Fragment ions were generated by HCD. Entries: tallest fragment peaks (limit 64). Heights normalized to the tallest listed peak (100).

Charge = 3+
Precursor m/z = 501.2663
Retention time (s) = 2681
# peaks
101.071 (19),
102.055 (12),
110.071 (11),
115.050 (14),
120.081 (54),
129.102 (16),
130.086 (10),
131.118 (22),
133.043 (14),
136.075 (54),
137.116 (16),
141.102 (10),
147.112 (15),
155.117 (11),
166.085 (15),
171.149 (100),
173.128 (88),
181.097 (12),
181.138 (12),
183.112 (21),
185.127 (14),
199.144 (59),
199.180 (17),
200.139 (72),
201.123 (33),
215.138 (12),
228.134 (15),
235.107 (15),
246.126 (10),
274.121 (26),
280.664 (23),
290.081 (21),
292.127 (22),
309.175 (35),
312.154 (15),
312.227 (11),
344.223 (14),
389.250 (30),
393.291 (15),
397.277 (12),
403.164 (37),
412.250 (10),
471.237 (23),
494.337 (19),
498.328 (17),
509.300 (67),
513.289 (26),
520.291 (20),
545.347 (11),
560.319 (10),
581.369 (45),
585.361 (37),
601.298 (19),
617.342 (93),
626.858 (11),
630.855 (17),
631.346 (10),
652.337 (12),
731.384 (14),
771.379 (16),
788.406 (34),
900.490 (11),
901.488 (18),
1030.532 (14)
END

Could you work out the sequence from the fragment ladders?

A precursor at m/z 501.2663 with charge 3+ means a neutral mass of 1500.777 Da.

y series, read from the C-terminus, beginning at water plus a proton (19.018):
y? 389.250: +370.232 = a gap, not read here
y? 520.291: +131.041 = M
y? 617.342: +97.051 = P
y? 731.384: +114.042 = N
y? 788.406: +57.022 = G
y? 901.488: +113.082 = L/I
y? 1030.532: +129.044 = E
Between the last y ion and the whole peptide (MH+): 471.25 = a gap, not read here

The b series is read from the N-terminus and starts from a proton (1.007):
b2 199.144: +198.137 = possibly V + V
b3 312.227: +113.083 = L/I
b5 601.298: +289.071 = perhaps C(+57.02) + E (order unknown)

From b 312.227, y 1030.532 and the neutral mass: 160.03 = C(+57.02)

From these steps alone: <198.137>LC[+57.0215]ELGNPM<370.232>. Any L could be I.

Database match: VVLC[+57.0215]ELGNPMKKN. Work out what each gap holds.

198.137 = VV (calculated 198.137)
370.232 = KKN (calculated 370.233)
Peptide mass: 1500.779 Da (calculated).

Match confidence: high
Ion assignments: 389.250 = y3, 520.291 = y4, 617.342 = y5, 309.175 = y5^2+, 731.384 = y6, 788.406 = y7, 901.488 = y8, 1030.532 = y9, 199.144 = b2, 312.227 = b3, 601.298 = b5, 115.050 = y1-18, 771.379 = y7-17, 171.149 = a2, 403.164 = LC[+57.0215]E internal, 471.237 = NPMK internal, 102.055 = immonium E, 133.043 = immonium C(cam)